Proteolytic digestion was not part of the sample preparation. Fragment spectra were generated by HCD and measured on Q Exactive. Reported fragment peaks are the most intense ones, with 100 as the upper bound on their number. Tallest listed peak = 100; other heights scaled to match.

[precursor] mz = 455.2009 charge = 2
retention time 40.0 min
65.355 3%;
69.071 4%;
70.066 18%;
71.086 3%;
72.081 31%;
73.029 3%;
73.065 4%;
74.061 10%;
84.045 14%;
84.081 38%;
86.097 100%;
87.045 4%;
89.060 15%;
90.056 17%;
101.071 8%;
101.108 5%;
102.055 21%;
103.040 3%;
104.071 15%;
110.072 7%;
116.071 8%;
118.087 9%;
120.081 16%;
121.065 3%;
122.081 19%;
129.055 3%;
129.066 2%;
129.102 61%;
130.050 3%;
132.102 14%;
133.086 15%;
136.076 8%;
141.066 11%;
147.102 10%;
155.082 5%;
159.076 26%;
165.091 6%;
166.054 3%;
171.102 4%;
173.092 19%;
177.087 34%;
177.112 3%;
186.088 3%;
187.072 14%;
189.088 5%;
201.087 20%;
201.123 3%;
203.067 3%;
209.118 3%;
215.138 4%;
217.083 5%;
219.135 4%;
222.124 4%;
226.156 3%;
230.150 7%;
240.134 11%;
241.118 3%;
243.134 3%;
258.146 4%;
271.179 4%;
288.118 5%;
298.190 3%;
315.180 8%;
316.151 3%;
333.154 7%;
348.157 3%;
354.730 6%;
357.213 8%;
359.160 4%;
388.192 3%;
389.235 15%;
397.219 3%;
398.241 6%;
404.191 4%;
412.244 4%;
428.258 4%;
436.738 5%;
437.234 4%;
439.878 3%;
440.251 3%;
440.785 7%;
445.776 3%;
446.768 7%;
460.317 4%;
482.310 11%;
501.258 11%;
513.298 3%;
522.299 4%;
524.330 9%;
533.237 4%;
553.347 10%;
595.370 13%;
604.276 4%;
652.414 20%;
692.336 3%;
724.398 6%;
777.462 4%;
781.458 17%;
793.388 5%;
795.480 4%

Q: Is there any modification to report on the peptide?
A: No modification to report.

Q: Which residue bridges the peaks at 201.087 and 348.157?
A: With a residue mass of 147.068, phenylalanine (F) matches the gap of 147.070.

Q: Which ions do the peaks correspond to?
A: 90.056 = y(1) +A | 177.087 = y(2) +S | 201.087 = b(2) +AE | 348.157 = b(3) +F | 533.237 = b(5) +GQ | 604.276 = b(6) +A | 159.076 = y(2)-H2O | 288.118 = y(3)-H2O | 359.160 = y(4)-H2O | 173.092 = a(2) | 84.045 = imm. E-H2O | 101.071 = imm. Q | 102.055 = imm. E | 120.081 = imm. F

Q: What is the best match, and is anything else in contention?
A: AEFGQAESA (very strong)

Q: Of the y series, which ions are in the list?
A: y1 and y2.